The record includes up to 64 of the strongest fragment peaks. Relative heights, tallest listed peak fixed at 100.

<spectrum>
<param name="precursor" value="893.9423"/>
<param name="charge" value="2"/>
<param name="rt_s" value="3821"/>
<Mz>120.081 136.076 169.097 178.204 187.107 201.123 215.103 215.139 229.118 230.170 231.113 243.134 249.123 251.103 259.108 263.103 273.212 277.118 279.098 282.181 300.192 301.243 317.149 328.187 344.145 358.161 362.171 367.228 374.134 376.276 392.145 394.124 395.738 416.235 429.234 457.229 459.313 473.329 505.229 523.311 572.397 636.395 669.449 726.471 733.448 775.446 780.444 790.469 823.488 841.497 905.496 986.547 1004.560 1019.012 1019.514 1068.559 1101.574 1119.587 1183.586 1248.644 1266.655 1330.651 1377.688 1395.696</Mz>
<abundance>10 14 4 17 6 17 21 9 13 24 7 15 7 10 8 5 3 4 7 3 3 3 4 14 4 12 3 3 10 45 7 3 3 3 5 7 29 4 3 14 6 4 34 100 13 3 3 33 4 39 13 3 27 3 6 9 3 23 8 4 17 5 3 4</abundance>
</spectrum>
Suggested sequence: VDIEFDYDGPLM[+15.9949]K[+229.1629] (prob. 0.99)
Mods: oxidation on M12 and a TMT 6/10/11-plex tag on K13
Formula: C78[13C]4H124N15[15N]O26S
Precursor error: +0.1 ppm
Share of listed intensity explained: 75%
Bonds covered: 11 of 12
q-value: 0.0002
Protein match: 4-aminobutyrate aminotransferase, mitochondrial (Abat, P61922)
Residues: 35-47
Ion assignments:
726.47 y5-CH4SO
376.28 y1
841.50 y6-CH4SO
669.45 y4-CH4SO
790.47 y5
459.31 y2-CH4SO
1004.56 y7-CH4SO
230.17 cleaved tag
1119.59 y8-CH4SO
215.10 b2
1266.66 y9-CH4SO
136.08 Y immonium
523.31 y2
328.19 b3
905.50 y6
733.45 y4
358.16 internal-DIE
374.13 internal-EFD-H2O
120.08 F immonium
1068.56 y7
1183.59 y8
457.23 b4
392.15 internal-EFD
572.40 y3-CH4SO
187.11 a2
1330.65 y9
429.23 a4
1395.70 y10-CH4SO
636.40 y3
505.23 internal-DIEF
394.12 internal-DYD
300.19 a3

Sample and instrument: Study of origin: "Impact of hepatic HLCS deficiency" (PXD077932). Material from Mus musculus was analysed. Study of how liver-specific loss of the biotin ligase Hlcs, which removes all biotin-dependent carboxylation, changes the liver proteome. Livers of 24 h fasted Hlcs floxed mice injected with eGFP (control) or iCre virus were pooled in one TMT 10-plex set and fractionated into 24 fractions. Recorded for this sample: run type: fraction series; material: liver; genotype: Hlcs floxed; time: 24 h fasted; tmt mix: eGFP-injected control and iCre-injected Hlcs liver knockout; fraction: 18. Peptides were generated by digestion with trypsin. Fragmentation: HCD; instrument: Orbitrap Fusion Lumos.